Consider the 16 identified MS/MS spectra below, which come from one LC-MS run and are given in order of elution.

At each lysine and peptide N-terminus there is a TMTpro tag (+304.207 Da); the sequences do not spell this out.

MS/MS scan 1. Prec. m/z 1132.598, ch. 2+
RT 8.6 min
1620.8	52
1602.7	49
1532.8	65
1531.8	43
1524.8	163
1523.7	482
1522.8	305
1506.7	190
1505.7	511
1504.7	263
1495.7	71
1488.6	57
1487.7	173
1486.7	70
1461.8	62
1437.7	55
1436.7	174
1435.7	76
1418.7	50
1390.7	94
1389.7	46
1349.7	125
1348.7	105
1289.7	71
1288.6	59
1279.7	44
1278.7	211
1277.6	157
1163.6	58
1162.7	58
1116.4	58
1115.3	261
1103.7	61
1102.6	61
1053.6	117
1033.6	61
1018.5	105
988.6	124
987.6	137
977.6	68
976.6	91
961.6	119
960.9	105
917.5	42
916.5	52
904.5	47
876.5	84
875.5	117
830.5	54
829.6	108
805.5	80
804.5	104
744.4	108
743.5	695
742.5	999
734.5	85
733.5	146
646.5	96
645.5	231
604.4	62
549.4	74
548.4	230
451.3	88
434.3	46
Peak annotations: y1+ +K 451.3; y2+ +P 548.4; y3+ +P 645.5; y4+ +P 742.5; y5+ +S 829.6; y6+ +S 916.5; y7+ +A 987.6; y8+ +D 1102.6; y10+ +GE 1288.6; y11+ +T 1389.7; y13+ +AA 1531.8; b3+ +EVA 604.4; b4+ +E 733.5; b5+ +A 804.5; b6+ +A 875.5; b7+ +T 976.6; b8+ +G 1033.6; b9+ +E 1162.7; b10+ +D 1277.6; b11+ +A 1348.7; b12+ +S 1435.7; b13+ +S 1522.8; b12-NH3+ 1418.7; b13-H2O+ 1504.7; b14-NH3+ 1602.7; y2+ 13C 549.4; y3+ 13C 646.5; b4+ 13C 734.5; y5+ 13C 830.5; b6+ 13C 876.5; b7+ 13C 977.6
Proposed peptide: EVAEAATGEDASSPPPK (99%)
Bond coverage: 14 of 16 | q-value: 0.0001 | Precursor neutral mass: 2263.181 Da

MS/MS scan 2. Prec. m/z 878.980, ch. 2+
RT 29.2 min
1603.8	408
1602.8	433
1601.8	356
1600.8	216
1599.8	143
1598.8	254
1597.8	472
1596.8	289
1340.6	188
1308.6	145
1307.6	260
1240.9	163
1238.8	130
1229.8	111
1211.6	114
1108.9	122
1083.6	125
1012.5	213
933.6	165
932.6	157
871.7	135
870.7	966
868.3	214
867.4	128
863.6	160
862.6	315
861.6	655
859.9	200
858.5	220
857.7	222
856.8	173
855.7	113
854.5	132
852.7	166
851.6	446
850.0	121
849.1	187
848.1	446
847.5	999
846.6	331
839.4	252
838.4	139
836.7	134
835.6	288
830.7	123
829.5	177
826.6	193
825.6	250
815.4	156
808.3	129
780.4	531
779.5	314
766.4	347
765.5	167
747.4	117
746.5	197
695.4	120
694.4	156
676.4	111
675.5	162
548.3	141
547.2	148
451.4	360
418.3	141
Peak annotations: y1+ +K 451.4; y3+ +NE 694.4; y4+ +M 825.6; b1+ +L 418.3; b2+ +E 547.2; b3+ +Q 675.5; b4+ +A 746.5; b5+ +W 932.6; y4-NH3+ 808.3; b4+ 13C 747.4
Proposed peptide: LEQAWMNEK (90%)
Bond coverage: 7 of 8 | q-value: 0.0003 | Precursor neutral mass: 1755.945 Da

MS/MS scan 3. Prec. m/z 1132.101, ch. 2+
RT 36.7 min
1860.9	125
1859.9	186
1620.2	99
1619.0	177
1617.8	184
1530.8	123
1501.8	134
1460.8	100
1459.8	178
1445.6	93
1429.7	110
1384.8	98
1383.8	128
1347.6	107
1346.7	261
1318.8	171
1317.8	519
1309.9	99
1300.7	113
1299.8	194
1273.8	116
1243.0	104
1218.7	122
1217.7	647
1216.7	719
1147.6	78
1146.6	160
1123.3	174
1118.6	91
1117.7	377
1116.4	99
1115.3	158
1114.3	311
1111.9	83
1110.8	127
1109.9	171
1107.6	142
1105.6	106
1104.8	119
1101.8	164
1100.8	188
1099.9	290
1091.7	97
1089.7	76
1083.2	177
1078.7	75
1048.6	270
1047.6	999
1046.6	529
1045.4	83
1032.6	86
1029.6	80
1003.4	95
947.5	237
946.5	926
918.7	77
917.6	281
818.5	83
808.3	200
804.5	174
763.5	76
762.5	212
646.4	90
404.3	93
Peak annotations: y6+ 762.5; y8+ +PS 946.5; y9+ +T 1047.6; y10+ +V 1146.6; y11+ +A 1217.7; y12+ +E 1346.7; y13+ +L 1459.8; y14+ +A 1530.8; y15+ +S 1617.8; y17+ +NQ 1859.9; b1+ +V 404.3; b3+ +NQ 646.4; b5+ +SA 804.5; b6+ +L 917.6; b7+ +E 1046.6; b8+ +A 1117.7; b9+ +V 1216.7; b10+ +T 1317.8; b12+ +PS 1501.8; b7-NH3+ 1029.6; b10-H2O+ 1299.8; a8+ 1089.7; precursor-H2O++ 1123.3; y6+ 13C 763.5; b6+ 13C 918.7; y8+ 13C 947.5; y9+ 13C 1048.6; b8+ 13C 1118.6; y10+ 13C 1147.6; y11+ 13C 1218.7; b10-H2O+ 13C 1300.7; b10+ 13C 1318.8; y12+ 13C 1347.6; y13+ 13C 1460.8; y17+ 13C 1860.9
Proposed peptide: VNQSALEAVTPSPSFQQR (99%)
Bond coverage: 10 of 17 | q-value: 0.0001 | Precursor neutral mass: 2262.187 Da

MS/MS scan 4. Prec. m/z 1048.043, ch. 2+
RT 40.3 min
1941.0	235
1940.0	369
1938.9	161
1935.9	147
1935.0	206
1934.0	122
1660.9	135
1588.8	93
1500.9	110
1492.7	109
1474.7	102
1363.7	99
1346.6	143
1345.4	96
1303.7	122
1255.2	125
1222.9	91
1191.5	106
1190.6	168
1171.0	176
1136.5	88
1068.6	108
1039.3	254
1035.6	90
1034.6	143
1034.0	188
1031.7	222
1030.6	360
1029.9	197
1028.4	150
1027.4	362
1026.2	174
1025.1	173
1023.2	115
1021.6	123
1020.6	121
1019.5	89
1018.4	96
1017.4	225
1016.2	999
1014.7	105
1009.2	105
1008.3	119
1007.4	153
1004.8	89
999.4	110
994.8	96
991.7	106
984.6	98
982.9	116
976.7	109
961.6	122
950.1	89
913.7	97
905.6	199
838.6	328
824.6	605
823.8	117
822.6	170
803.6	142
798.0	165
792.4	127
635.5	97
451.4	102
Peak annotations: y9+ 1027.4; y10+ +Y 1190.6; y11+ +I 1303.7; y14+ +TAI 1588.8; b5+ 792.4; b6+ +I 905.6; b7+ +Y 1068.6; precursor-H2O++ 1039.3; y9+ 13C 1028.4; y10+ 13C 1191.5
Proposed peptide: SDTAIIYPEAPEELSR (90%)
Bond coverage: 4 of 15 | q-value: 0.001 | Precursor neutral mass: 2094.071 Da

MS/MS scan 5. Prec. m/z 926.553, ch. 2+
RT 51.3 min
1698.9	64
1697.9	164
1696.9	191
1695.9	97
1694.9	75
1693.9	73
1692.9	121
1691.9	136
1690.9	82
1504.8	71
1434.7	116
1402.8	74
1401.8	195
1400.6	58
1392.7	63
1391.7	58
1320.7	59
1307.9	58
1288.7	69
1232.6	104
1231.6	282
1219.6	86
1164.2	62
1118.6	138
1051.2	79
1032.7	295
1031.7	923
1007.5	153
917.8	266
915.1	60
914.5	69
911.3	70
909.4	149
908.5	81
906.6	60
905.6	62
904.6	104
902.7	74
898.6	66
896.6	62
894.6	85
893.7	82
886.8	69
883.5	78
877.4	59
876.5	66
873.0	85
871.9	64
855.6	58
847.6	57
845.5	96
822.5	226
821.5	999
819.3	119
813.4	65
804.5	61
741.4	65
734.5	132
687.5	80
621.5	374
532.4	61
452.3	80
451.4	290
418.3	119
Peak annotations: y1+ +K 451.4; y3+ +GL 621.5; y4+ +I 734.5; y5+ +L 847.6; y7+ +PS 1031.7; y10+ +SSD 1320.7; y11+ +N 1434.7; b1+ +L 418.3; b2+ +N 532.4; b5+ +SSD 821.5; b8+ +PSL 1118.6; b9+ +I 1231.6; b10+ +G 1288.7; b11+ +L 1401.8; b5-NH3+ 804.5; precursor-H2O++ 917.8; y1+ 13C 452.3; b5+ 13C 822.5; y7+ 13C 1032.7; b9+ 13C 1232.6; b11+ 13C 1402.8
Proposed peptide: LNSSDPSLIGLK (99%)
Bond coverage: 8 of 11 | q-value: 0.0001 | Precursor neutral mass: 1851.091 Da

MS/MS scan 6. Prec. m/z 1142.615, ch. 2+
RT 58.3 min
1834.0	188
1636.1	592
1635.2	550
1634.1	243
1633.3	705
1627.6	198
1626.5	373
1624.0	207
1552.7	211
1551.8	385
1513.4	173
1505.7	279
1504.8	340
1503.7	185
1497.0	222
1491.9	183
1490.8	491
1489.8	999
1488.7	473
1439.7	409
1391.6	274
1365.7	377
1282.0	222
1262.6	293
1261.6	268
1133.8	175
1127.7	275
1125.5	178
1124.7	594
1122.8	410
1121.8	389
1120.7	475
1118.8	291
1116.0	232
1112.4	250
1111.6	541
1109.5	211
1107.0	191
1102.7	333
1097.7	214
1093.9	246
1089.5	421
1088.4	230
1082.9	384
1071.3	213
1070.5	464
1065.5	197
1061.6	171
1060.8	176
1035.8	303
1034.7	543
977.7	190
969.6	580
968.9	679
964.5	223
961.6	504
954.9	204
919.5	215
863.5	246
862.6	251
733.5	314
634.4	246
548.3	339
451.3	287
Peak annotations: y1+ +K 451.3; y6+ 964.5; y10+ 1365.7; y11+ +W 1551.8; b3+ +SLE 634.4; b4+ +V 733.5; b5+ +W 919.5; b10+ 1391.6; b11+ +L 1504.8; b14+ +EEA 1834.0; precursor-H2O++ 1133.8; b11+ 13C 1505.7; y11+ 13C 1552.7
Proposed peptide: SLEVWGSQEALEEAK (90%)
Bond coverage: 7 of 14 | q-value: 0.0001 | Precursor neutral mass: 2283.215 Da

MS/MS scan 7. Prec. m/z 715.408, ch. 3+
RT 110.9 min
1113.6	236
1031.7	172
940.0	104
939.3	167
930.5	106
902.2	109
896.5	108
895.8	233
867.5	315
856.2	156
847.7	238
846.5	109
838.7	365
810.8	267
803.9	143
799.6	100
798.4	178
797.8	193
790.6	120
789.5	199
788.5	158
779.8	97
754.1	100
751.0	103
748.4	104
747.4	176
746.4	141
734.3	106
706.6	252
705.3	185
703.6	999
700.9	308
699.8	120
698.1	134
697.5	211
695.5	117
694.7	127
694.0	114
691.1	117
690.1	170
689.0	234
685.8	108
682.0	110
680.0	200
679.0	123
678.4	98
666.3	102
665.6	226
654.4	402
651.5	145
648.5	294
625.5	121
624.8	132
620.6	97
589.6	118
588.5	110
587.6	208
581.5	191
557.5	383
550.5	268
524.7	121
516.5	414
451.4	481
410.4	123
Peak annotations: y1+ +K 451.4; y2+ +V 550.5; y3+ +T 651.5; y7+ 1031.7; y7++ 516.5; b7+ 1113.6; b7++ 557.5; b11++ 747.4; b13++ +TV 847.7; b9-H2O++ 654.4; b13-H2O++ 838.7
Proposed peptide: VAVMFNFPDPATVK (90%)
Bond coverage: 4 of 13 | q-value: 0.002 | Precursor neutral mass: 2143.202 Da

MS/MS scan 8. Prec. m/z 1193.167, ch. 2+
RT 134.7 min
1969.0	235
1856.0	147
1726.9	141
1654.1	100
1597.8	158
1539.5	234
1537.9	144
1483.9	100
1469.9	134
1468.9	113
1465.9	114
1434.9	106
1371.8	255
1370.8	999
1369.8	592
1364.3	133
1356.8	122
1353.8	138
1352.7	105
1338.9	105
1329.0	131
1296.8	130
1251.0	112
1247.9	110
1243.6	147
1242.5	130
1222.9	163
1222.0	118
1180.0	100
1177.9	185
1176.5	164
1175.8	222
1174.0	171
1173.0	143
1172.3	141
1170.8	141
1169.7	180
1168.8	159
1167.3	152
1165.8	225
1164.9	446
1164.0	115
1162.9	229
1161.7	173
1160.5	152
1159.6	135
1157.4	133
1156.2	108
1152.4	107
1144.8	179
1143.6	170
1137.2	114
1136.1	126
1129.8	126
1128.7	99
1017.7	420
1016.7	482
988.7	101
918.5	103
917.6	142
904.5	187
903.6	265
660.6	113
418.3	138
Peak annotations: y8+ 917.6; y10+ +LL 1143.6; y12+ +PE 1369.8; b1+ +I 418.3; b3+ +IE 660.6; b5+ +EN 903.6; b6+ +I 1016.7; b8+ +PE 1242.5; b10+ +LL 1468.9; y12-NH3+ 1352.7; y13-NH3+ 1465.9; b11-H2O+ 1537.9; a6+ 988.7; b5+ 13C 904.5; y8+ 13C 918.5
Proposed peptide: IIEENIPELLSLNLSNNR (90%)
Bond coverage: 6 of 17 | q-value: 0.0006 | Precursor neutral mass: 2384.319 Da

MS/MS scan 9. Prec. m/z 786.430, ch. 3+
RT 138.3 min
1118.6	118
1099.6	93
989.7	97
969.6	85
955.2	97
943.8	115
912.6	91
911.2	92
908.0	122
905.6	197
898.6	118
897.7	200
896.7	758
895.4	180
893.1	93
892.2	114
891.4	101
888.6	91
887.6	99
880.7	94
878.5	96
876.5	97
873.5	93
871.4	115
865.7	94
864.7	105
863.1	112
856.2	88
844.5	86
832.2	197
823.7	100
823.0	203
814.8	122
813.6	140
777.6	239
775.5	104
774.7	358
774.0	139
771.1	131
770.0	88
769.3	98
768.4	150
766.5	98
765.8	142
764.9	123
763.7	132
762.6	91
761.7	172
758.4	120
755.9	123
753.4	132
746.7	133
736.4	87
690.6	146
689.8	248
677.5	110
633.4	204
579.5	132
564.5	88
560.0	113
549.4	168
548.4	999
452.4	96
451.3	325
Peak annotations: y1+ +K 451.3; y2+ +P 548.4; y3+ +E 677.5; y14++ 969.6; b5+ 876.5; b6+ +L 989.7; b7+ +E 1118.6; b7++ 560.0; b8++ +F 633.4; b13++ 905.6; b13-H2O++ 896.7; y1+ 13C 452.4; y2+ 13C 549.4
Proposed peptide: DVDELLEFINSTEPK (99%)
Bond coverage: 8 of 14 | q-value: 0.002 | Precursor neutral mass: 2356.268 Da

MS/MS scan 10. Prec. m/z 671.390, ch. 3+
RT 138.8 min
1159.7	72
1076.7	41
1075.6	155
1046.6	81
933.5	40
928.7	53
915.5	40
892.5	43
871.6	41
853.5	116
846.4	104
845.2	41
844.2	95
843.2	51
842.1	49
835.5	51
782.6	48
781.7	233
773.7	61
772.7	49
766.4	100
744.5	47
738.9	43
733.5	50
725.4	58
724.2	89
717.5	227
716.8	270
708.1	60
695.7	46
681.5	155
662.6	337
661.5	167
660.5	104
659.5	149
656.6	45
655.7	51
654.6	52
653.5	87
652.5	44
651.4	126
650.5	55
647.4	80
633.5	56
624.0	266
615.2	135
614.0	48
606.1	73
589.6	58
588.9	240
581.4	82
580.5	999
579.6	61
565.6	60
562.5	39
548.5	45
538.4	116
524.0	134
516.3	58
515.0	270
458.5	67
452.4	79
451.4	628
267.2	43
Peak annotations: y1+ +K 451.4; y3+ +AE 651.4; y4+ +D 766.4; y5+ +S 853.5; b4+ 846.4; b5+ +S 933.5; b6+ +L 1046.6; b6++ 524.0; b7+ +L 1159.7; b8++ +S 624.0; b9++ +D 681.5; b10++ +A 716.8; b11++ +E 781.7; y5-H2O+ 835.5; b5-H2O+ 915.5; b6-H2O++ 515.0; b8-H2O++ 615.2; b7++ or y2+ 580.5; y1+ 13C 452.4; y3+ 13C 652.5
Proposed peptide: LEWLSLLSDAEK (99%)
Bond coverage: 8 of 11 | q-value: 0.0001 | Precursor neutral mass: 2011.148 Da

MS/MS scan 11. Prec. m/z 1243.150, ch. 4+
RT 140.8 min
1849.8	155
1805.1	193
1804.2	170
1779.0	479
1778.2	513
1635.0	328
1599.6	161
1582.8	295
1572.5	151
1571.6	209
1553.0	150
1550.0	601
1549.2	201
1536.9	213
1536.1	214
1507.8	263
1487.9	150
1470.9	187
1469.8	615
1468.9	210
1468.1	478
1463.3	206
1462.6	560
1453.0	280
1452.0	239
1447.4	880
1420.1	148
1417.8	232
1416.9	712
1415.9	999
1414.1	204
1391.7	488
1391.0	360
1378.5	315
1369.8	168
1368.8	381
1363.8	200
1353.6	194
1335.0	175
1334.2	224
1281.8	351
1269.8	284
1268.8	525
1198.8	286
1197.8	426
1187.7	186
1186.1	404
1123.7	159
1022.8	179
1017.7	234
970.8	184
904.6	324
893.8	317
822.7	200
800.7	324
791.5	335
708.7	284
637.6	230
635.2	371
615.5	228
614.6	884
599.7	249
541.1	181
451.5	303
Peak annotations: y1+ +K 451.5; y2+ +Y 614.6; y4+ +SV 800.7; y6+ +GL 970.8; y9+ +TEY 1363.8; y18++ 1368.8; y20++ +PT 1468.1; y21++ +Y 1549.2; y26++ 1778.2; y26+++ 1186.1; b8+ 1197.8; b8++ 599.7; b9+ +A 1268.8; b9++ 635.2; b10+ +F 1415.9; b10++ 708.7; b19++ 1334.2; b20++ +D 1391.7; b27++ 1804.2; y2+ 13C 615.5; b8+ 13C 1198.8; b9+ 13C 1269.8; b10+ 13C 1416.9
Proposed peptide: YSDLTTLVAFPSSSVYPTKDEENNPLETEYGLSVYK (90%)
Bond coverage: 13 of 35 | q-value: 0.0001 | Precursor neutral mass: 4968.571 Da

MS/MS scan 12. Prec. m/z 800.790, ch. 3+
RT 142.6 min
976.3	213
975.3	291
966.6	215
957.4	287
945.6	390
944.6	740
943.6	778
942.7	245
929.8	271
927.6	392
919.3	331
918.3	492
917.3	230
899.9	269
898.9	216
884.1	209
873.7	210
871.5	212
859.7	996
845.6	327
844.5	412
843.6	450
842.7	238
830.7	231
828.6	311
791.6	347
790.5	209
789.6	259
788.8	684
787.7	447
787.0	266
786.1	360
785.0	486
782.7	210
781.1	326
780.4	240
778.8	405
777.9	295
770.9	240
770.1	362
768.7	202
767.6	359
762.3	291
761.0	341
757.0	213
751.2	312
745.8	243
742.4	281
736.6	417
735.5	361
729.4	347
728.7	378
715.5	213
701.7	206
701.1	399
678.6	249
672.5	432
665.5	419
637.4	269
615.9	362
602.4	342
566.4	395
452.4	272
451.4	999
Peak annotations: y1+ +K 451.4; y2+ +D 566.4; y3+ +V 665.5; y4+ +Y 828.6; y5+ +T 929.8; b9++ 615.9; b10++ +L 672.5; b11++ +G 701.1; b12++ +A 736.6; b15++ +TYV 918.3; y1+ 13C 452.4
Proposed peptide: EAAVEALELLGATYVDK (90%)
Bond coverage: 8 of 16 | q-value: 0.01 | Precursor neutral mass: 2399.348 Da

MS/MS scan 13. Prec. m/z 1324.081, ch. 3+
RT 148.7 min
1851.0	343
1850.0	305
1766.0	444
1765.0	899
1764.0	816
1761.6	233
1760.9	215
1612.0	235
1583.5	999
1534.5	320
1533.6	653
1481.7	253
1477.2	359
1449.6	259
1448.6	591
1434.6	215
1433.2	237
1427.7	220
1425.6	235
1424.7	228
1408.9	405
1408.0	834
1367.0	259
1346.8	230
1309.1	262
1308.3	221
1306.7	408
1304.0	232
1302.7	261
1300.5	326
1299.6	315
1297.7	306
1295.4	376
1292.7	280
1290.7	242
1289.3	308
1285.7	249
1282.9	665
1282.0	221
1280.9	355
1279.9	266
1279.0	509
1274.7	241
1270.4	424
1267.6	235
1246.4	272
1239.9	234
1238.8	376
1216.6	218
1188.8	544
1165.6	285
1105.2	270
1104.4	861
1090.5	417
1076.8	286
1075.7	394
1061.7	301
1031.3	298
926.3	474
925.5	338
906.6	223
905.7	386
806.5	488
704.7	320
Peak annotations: y5+ 806.5; y6+ +V 905.7; y8+ +GI 1075.7; y9+ +Y 1238.8; y14+ 1764.0; y22++ 1346.8; b6+ 1279.0; b7+ +E 1408.0; b7++ 704.7; b11+ 1850.0; b14++ +PLF 1104.4; b19++ 1367.0; b20++ +Y 1448.6; b21++ +G 1477.2; b22++ +I 1533.6; b27++ 1760.9; y6+ 13C 906.6; y8+ 13C 1076.8; y9+ 13C 1239.9; b6+ 13C 1279.9; b7+ 13C 1408.9; y14+ 13C 1765.0; b11+ 13C 1851.0
Proposed peptide: KLDVTIEPSEEPLFPADELYGIVGANLK (90%)
Bond coverage: 10 of 27 | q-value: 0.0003 | Precursor neutral mass: 3969.221 Da

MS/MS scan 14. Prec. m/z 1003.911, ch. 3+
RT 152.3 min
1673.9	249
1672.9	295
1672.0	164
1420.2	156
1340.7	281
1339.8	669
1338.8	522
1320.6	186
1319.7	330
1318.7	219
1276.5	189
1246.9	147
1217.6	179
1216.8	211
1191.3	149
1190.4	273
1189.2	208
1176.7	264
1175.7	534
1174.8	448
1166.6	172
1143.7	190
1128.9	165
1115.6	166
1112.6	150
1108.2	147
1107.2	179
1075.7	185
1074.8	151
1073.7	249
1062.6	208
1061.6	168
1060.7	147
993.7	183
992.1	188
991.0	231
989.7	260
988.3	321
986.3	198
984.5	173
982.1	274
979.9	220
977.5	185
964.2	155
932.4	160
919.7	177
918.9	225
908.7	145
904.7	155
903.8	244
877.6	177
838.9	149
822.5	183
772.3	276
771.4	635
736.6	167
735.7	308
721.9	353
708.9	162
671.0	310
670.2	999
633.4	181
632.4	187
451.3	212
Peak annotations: y1+ +K 451.3; y5+ 903.8; y7+ +GL 1073.7; y10+ +PPA 1338.8; y10++ 670.2; y11++ +M 735.7; y15++ 918.9; y20++ 1190.4; b8+ 1061.6; b9+ +L 1174.8; b12++ +PGL 721.9; b13++ +V 771.4; b14+ +M 1672.0; b21++ 1166.6; y5+ 13C 904.7; y7+ 13C 1074.8
Proposed peptide: LVGGADLMLPGLVMPPAGLPQVQK (90%)
Bond coverage: 10 of 23 | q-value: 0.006 | Precursor neutral mass: 3008.711 Da

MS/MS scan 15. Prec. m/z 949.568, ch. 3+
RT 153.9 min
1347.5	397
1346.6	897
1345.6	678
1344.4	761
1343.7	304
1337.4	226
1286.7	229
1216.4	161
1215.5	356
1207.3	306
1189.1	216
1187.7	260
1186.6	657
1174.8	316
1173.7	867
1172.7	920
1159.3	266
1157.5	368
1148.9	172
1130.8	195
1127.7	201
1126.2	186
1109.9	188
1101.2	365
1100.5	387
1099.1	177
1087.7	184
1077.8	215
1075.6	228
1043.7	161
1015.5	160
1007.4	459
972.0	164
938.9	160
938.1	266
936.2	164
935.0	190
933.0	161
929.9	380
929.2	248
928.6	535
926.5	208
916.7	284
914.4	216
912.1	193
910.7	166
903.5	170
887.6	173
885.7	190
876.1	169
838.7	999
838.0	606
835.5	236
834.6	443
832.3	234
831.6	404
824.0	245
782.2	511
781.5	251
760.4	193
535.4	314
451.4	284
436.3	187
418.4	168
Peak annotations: y7+ 834.6; y9+ +QL 1075.6; y10+ +P 1172.7; y13++ +NKL 916.7; y18++ 1215.5; b1+ +L 418.4; b5+ 887.6; b6+ +Q 1015.5; b8++ +NK 781.5; b9++ +L 838.0; b12++ +PQL 1007.4; y7+ 13C 835.5
Proposed peptide: LLGWIQNKLPQLPITNFSR (90%)
Bond coverage: 7 of 18 | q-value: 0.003 | Precursor neutral mass: 2845.682 Da

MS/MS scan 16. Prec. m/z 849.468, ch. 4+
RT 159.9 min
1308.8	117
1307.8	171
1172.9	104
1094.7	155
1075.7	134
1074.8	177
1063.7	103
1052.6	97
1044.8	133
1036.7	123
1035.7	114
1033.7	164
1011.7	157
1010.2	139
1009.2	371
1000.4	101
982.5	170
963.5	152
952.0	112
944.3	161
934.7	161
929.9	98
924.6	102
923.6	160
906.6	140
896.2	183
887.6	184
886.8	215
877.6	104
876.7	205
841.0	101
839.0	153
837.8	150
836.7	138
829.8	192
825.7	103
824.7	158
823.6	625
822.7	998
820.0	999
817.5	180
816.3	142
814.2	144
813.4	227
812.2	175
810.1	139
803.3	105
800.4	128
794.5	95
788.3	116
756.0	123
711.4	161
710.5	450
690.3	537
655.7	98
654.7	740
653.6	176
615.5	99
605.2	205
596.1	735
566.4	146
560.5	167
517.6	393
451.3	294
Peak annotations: y1+ +K 451.3; y2+ +D 566.4; y3+ +S 653.6; y4+ +G 710.5; y7+ +PLL 1033.7; y7++ 517.6; y13++ 822.7; y15++ +EE 952.0; y16++ +D 1009.2; y17++ +A 1044.8; b6+ 923.6; b7+ +L 1036.7; b10+ +TAV 1307.8; b10++ 654.7; b11++ +A 690.3; b13++ +DE 812.2; b14++ +E 876.7; b18-H2O++ 1074.8; b20-H2O++ 1172.9; y4+ 13C 711.4; b6+ 13C 924.6; b10+ 13C 1308.8
Proposed peptide: TFLGSILTAVADEEPESTPVPLLGSDK (99%)
Bond coverage: 12 of 26 | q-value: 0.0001 | Precursor neutral mass: 3393.843 Da

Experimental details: The material is from Homo sapiens. HEK293T cells were subjected to Torin1 treatment or withdrawal of single amino acids, and newly synthesized proteins were labelled with azidohomoalanine, enriched on streptavidin and quantified by TMTpro 16plex. The sample: strain: HEK293T; material: cultured cells; extract: AHA-labelled newly synthesized proteins, streptavidin enrichment. The proteins were cleaved with trypsin. Fragmentation was carried out by CID, with Orbitrap Fusion Lumos as the instrument. MS2 resolution: low (0.5 m/z tolerance).